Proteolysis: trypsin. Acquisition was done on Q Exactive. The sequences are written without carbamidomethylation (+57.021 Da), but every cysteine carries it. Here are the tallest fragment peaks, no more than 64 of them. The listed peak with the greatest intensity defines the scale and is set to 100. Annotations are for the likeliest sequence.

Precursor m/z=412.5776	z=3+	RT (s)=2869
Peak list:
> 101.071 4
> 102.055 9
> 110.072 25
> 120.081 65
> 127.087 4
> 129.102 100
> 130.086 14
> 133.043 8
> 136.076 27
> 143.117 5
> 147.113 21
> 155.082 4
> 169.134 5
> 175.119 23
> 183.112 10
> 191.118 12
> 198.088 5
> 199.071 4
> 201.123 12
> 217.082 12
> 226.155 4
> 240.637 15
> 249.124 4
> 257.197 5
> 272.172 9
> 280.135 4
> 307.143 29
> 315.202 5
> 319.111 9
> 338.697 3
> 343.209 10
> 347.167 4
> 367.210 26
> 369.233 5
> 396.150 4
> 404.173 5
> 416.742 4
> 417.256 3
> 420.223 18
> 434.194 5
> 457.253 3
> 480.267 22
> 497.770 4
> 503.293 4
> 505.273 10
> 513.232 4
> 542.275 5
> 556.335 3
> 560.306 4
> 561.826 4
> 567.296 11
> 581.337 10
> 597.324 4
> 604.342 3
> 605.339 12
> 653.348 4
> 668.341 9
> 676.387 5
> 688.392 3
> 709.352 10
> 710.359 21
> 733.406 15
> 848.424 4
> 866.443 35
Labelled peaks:
| m/z | ion |
|---|---|
| 147.11 | y1 |
| 307.14 | y2 |
| 420.22 | y3 |
| 567.30 | y4 |
| 668.34 | y5 |
| 866.44 | y7 |
| 497.77 | y8++ |
| 561.83 | y9++ |
| 129.10 | y1-H2O |
| 130.09 | y1-NH3 |
| 848.42 | y7-H2O |
| 560.31 | PTTFI internal |
| 120.08 | immonium F |
| 133.04 | immonium C(cam) |
Possible peptides:
* LKKPTTFICK (0.50)
* LKKPTTFLCK (0.50)
Neutral mass: 1234.711 Da